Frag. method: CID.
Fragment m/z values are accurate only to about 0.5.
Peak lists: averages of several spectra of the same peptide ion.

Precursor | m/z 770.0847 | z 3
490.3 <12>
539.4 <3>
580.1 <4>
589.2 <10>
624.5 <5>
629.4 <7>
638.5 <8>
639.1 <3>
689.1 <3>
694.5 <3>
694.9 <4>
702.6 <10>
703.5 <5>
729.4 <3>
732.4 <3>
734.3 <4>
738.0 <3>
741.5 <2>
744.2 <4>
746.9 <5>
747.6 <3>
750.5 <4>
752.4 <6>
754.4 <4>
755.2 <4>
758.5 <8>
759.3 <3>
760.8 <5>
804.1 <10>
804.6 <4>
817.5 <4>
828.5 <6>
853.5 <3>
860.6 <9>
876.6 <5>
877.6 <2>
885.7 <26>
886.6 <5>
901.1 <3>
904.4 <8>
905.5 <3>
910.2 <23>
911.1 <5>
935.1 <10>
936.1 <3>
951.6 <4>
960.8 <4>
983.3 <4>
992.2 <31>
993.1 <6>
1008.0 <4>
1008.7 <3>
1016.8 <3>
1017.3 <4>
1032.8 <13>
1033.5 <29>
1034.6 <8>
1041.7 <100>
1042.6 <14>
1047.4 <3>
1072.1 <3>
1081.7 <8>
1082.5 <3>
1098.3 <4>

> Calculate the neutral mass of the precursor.
Mass (neutral) 2307.232 Da, computed as (m/z − 1.00728) × 3.

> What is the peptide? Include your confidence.
1) IIVNVNGVEHTVESDLVTIEK [99%]

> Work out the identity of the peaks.
y4 = 490.3; b5 = 539.4; y5 or b11^2+ = 589.2; y6 or b13^2+ = 702.6; b15^2+ = 804.1; y7 = 817.5; b16^2+ = 860.6; y16^2+ = 885.7; y8 = 904.4; y8 isotope = 905.5; b17^2+ = 910.2; y17^2+ = 935.1; y18^2+ = 992.2; y9 = 1033.5; y9 isotope = 1034.6; y19^2+ = 1041.7

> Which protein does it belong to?
Putative glycine--tRNA ligase (grs1, Q10179), residues 463 to 483.